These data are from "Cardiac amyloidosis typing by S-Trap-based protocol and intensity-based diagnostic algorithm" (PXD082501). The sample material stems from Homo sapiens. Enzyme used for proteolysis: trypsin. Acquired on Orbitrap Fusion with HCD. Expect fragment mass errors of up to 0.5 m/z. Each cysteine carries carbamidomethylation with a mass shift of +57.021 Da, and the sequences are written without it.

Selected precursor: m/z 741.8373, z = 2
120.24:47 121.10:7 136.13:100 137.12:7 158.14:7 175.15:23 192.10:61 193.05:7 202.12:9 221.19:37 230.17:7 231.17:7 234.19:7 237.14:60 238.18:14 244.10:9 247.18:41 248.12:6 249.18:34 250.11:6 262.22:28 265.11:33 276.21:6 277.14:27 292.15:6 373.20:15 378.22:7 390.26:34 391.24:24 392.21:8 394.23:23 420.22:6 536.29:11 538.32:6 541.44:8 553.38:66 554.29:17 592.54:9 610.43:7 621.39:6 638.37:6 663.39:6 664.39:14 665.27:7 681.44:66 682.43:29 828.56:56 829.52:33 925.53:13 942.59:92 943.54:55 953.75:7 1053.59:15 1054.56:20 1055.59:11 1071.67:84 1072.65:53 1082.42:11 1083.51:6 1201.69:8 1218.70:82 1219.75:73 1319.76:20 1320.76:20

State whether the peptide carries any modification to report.
The answer is no.

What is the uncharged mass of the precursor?
The m/z less the proton mass (1.00728), all multiplied by 2, is 1481.660 Da.

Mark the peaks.
120.24: F immonium
158.14: y1-NH3
175.15: y1
237.14: a2
244.10: y2-H2O
247.18: b2-H2O
262.22: y2
265.11: b2
373.20: y3-NH3
390.26: y3
394.23: b3-H2O
536.29: y4-NH3 or y8(2+)
541.44: b4
553.38: y4
554.29: y4 M+1
638.37: b5-NH3
663.39: y5-H2O
664.39: y5-NH3
665.27: y5-NH3 M+1
681.44: y5
682.43: y5 M+1
828.56: y6
829.52: y6 M+1
925.53: y7-NH3
942.59: y7
943.54: y7 M+1
1053.59: y8-H2O
1054.56: y8-NH3
1055.59: y8-NH3 M+1
1071.67: y8
1072.65: y8 M+1
1201.69: y9-NH3
1218.70: y9
1219.75: y9 M+1
1319.76: y10
1320.76: y10 M+1

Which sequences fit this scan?
YTFENFQYQSR 99%